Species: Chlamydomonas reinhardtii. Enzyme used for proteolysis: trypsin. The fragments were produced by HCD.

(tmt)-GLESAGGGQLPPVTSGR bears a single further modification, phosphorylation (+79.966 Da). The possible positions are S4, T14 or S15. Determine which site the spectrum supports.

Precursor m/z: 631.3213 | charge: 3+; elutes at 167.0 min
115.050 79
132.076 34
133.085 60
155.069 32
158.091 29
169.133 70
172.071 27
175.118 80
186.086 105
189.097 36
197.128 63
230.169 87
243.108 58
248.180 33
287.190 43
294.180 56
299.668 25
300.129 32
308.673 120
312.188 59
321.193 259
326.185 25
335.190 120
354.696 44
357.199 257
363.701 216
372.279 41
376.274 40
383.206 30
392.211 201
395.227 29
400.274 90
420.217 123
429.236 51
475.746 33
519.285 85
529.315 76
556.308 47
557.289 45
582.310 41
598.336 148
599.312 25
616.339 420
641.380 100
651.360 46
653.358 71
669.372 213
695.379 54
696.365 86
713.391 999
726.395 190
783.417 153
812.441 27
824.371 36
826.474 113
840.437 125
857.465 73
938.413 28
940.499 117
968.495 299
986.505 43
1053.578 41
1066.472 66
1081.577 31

Compatible with y7^2 at 357.199, y4 at 420.217 and y7 at 713.391: S4. Not compatible: T14. y7^2 at 357.199, y4 at 420.217 and y7 at 713.391 can be explained by S4 but not by S15. S4 carries the modification: (tmt)-GLES(ph)AGGGQLPPVTSGR.

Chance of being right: 99%
What each peak is: int(GG) at 115.05, y1-NH3 at 158.09, int(PV-CO) at 169.13, int(GGG) at 172.07, y1 at 175.12, int(GQ) at 186.09, int(PV) at 197.13, intact tag at 230.17, int(GGQ) at 243.11, b1 at 287.19, int(PPV) at 294.18, y6-H2O^2 at 299.67, int(GGGQ) at 300.13, y6^2 at 308.67, y7^2 at 357.20, a2 at 372.28, int(PPVT) at 395.23, b2 at 400.27, y4 at 420.22, y5 at 519.29, b3 at 529.32, b4-H3PO4 at 598.34, y6-NH3 at 599.31, y6 at 616.34, b5-H3PO4 at 669.37, y7-H2O at 695.38, y7-NH3 at 696.37, y7 at 713.39, b6-H3PO4 at 726.40, b7-H3PO4 at 783.42, b6 at 824.37, y8 at 826.47, b8-H3PO4 at 840.44, b8 at 938.41, b9-H3PO4 at 968.50, b9 at 1066.47, b10-H3PO4 at 1081.58